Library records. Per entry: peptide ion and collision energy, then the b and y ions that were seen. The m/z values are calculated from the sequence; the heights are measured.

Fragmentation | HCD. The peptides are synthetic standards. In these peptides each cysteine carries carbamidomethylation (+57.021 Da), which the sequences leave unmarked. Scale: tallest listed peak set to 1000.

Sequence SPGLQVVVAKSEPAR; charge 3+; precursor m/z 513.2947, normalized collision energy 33
- (172.108,58) "y(3)++"
- (175.119,326) "y(1)"
- (185.092,438) "b(2)"
- (242.114,374) "b(3)"
- (246.156,32) "y(2)"
- (343.209,364) "y(3)"
- (344.193,200) "y(6)++"
- (355.198,113) "b(4)"
- (379.711,171) "y(7)++"
- (429.246,207) "y(8)++"
- (472.251,175) "y(4)"
- (478.780,223) "y(9)++"
- (483.256,146) "b(5)"
- (528.314,373) "y(10)++"
- (559.283,868) "y(5)"
- (582.325,195) "b(6)"
- (592.343,482) "y(11)++"
- (648.885,200) "y(12)++"
- (677.396,1000) "y(13)++"
- (681.393,95) "b(7)"
- (682.383,91) "b(14)++"
- (687.378,377) "y(6)"
- (725.922,123) "y(14)++"
- (758.416,434) "y(7)"
- (857.484,397) "y(8)"
- (956.552,228) "y(9)"
- (1055.621,100) "y(10)"

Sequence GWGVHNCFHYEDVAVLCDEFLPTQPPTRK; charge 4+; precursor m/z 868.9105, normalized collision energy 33
- (147.113,120) "y(1)"
- (244.108,46) "b(2)"
- (299.687,78) "y(5)++"
- (301.130,81) "b(3)"
- (462.767,113) "y(8)++"
- (501.314,113) "y(4)"
- (548.232,93) "b(9)++"
- (598.367,602) "y(5)"
- (629.764,72) "b(10)++"
- (651.300,46) "b(6)"
- (694.285,99) "b(11)++"
- (726.426,86) "y(6)"
- (751.799,385) "b(12)++"
- (801.333,272) "b(13)++"
- (827.473,141) "y(7)"
- (836.852,728) "b(14)++"
- (886.386,271) "b(15)++"
- (924.526,1000) "y(8)"
- (942.928,76) "b(16)++"
- (1037.610,94) "y(9)"
- (1095.458,51) "b(9)"

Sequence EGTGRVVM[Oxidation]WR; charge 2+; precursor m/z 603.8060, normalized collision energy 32
- (175.119,567) "y(1)"
- (187.071,77) "b(2)"
- (288.119,33) "b(3)"
- (361.198,155) "y(2)"
- (423.711,27) "b(8)++"
- (460.250,48) "y(7)++"
- (501.242,164) "b(5)"
- (508.234,111) "y(3)"
- (510.774,27) "y(8)++"
- (539.285,1000) "y(9)++"
- (600.310,44) "b(6)"
- (607.302,183) "y(4)"
- (699.378,199) "b(7)"
- (706.370,249) "y(5)"
- (846.414,186) "b(8)"
- (1032.493,75) "b(9)"